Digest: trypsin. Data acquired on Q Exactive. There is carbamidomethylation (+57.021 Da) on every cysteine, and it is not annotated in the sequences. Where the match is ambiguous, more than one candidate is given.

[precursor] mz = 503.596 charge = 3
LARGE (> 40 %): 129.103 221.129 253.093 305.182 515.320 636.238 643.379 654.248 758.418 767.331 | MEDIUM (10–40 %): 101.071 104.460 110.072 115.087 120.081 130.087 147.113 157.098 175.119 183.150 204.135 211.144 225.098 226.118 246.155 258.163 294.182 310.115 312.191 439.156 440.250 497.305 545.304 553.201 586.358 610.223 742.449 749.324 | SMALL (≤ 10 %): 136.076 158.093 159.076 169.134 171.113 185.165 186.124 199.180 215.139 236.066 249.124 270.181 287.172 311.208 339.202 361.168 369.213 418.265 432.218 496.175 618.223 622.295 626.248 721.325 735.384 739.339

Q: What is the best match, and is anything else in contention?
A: DHGEGGTLVGAPLTGK (0.99)

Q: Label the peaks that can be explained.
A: 110.072 (imm(H)), 129.103 (y1-H2O), 130.087 (y1-NH3), 147.113 (y1), 157.098 (int. VG), 159.076 (int. GT), 183.150 (int. PL-CO), 186.124 (y2-H2O), 204.135 (y2), 211.144 (int. PL), 215.139 (int. TL), 225.098 (a2), 226.118 (int. GAP), 253.093 (b2), 258.163 (y5^2), 270.181 (int. LVG), 287.172 (y3-H2O), 294.182 (int. PLT-H2O), 305.182 (y3), 310.115 (b3), 312.191 (int. PLT), 339.202 (int. GAPL), 369.213 (int. PLTG), 418.265 (y4), 439.156 (b4), 496.175 (b5), 497.305 (y5-H2O), 515.320 (y5), 553.201 (b6), 586.358 (y6), 636.238 (b7-H2O), 643.379 (y7), 654.248 (b7), 739.339 (a8), 742.449 (y8), 749.324 (b8-H2O), 767.331 (b8)